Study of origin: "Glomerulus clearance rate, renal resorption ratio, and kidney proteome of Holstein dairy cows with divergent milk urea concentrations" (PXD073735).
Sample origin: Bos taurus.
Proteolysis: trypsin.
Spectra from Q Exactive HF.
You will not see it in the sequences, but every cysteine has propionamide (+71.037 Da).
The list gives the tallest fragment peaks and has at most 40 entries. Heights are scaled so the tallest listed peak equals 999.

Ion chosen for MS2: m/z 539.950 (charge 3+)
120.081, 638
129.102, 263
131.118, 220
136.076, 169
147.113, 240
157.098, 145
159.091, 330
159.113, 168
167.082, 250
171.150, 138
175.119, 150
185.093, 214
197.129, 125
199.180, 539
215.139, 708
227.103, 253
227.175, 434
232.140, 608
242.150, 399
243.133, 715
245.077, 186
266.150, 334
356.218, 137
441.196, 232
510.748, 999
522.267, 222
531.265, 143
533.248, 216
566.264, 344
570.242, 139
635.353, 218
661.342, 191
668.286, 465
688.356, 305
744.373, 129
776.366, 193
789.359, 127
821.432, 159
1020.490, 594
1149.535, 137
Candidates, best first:
  LQ(+0.98)LLEPFDKWDGR (0.85)
  LQLLEPFDKWDGR selected as M+1 (0.10)
Deamidation and a 13C precursor both add about 1 Da.
PTMs: deamidation on Q2
Chemical formula: C75H112N18O22
Calculated monoisotopic mass: 1616.8199 Da
Intensity explained: 63%
Bond coverage: 9 of 12
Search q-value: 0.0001
Protein match: Aconitate hydratase, mitochondrial (ACO2, P20004)
Protein's organism: Bos taurus
Residues the ladder does not order: L1-Q2, P6-F7, W10-D11
Identified fragments (first sequence):
immonium F 120.081
immonium W 159.091
y1 175.119
LL-CO internal 199.180
a2 215.139
EP internal 227.103
LL internal 227.175
y2 232.140
b2 243.133
b3 356.218
y8++ 510.748
y4 533.248
y9-H2O++ 566.264
y5 661.342
y11++ 688.356
y6 776.366
PFDKWD internal 789.359
y8 1020.490
y9 1149.535